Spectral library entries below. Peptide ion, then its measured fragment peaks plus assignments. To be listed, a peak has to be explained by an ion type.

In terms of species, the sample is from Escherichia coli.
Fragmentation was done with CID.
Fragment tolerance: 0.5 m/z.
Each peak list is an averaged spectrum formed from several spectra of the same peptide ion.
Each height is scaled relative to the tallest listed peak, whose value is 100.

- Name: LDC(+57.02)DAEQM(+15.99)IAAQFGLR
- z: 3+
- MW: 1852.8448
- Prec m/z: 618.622
  Peak m/z        int annotation
================================
     345.3         17         y3
     490.3         60       b8^2
     492.3         42         y4
     511.7         15       y9^2
     546.8         44       b9^2
     573.4         15  b10-H2O^2
     582.3         68      b10^2
     681.7         12      b12^2
     691.4         75         y6
     692.4         25    y6 iso1
     704.3         24         b6
     755.5         47      b13^2
     762.4        100         y7
     763.4         29    y7 iso1
     784.1         29      b14^2
     813.6         12      y14^2
     832.3         18         b7
     840.3         13      b15^2
     875.5         19         y8
     979.3         57         b8
     980.3         23    b8 iso1
    1092.4         15         b9
END
ID confidence: 0.99

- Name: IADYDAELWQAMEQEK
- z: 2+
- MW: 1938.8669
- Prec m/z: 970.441
  Peak m/z        int annotation
================================
     404.1         12         y3
     533.1         43         y4
     664.3         42         y5
     665.2         21    y5 iso1
     735.1         71         y6
     736.1         19    y6 iso1
     778.2         40         b7
     863.3         80         y7
     873.3         15     b8-H2O
     891.2         63         b8
     892.2         30    b8 iso1
    1049.3        100         y8
    1050.2         41    y8 iso1
    1077.3         48         b9
    1078.2         21    b9 iso1
    1162.2         41         y9
    1205.3         40        b10
    1276.2         35        b11
    1291.4         20        y10
    1292.4         18   y10 iso1
    1362.3         21        y11
    1407.3         44        b12
    1536.5         22        b13
    1664.6         14        b14
    1793.5         27        b15
END
ID confidence: 0.99